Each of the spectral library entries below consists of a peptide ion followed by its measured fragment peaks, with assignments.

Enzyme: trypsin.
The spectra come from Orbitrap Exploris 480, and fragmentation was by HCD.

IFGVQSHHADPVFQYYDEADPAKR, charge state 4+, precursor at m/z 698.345
- 101.072 | 19 [imm(Q)]
- 120.081 | 73 [imm(F)]
- 129.103 | 36
- 136.076 | 58 [imm(Y)]
- 147.114 | 11
- 157.134 | 17
- 169.135 | 26
- 175.121 | 20 [y1]
- 185.131 | 12
- 228.136 | 13 [internal VQ]
- 233.166 | 66 [a2]
- 236.157 | 15 [y4++]
- 261.161 | 17 [b2]
- 276.137 | 14 [internal FQ]
- 318.183 | 9 [b3]
- 391.201 | 10
- 465.221 | 12
- 471.307 | 100 [y4]
- 500.756 | 13
- 514.753 | 23
- 532.758 | 13 [y9++]
- 546.763 | 12 [b10++]
- 560.357 | 10
- 574.275 | 11
- 586.341 | 15 [y5]
- 588.285 | 33
- 614.294 | 14 [y10++]
- 637.057 | 14
- 644.829 | 25 [b12++]
- 652.316 | 24
- 657.372 | 22 [y6]
- 661.822 | 9
- 670.319 | 14
- 718.366 | 13 [b13++]
- 725.849 | 16
- 726.863 | 19
- 727.374 | 9
- 733.848 | 18
- 734.842 | 10
- 751.860 | 17 [y12++]
- 782.396 | 20 [b14++]
- 782.901 | 21 [b14++ 13C]
- 786.423 | 24 [y7]
- 790.501 | 10
- 827.541 | 18
- 832.374 | 24
- 837.074 | 13
- 844.071 | 28 [y22+++]
- 849.919 | 17 [y14++]
- 850.425 | 23 [y14++ 13C]
- 860.757 | 15
- 861.431 | 13
- 864.427 | 9
- 893.090 | 21 [y23+++]
- 901.442 | 57 [y8]
- 955.082 | 18
- 955.580 | 23
- 979.446 | 13
- 1003.473 | 10
- 1028.500 | 14
- 1064.507 | 56 [y9]
- 1175.558 | 20
- 1227.568 | 35 [y10]
- 1355.628 | 10 [y11]
Posterior probability: 0.99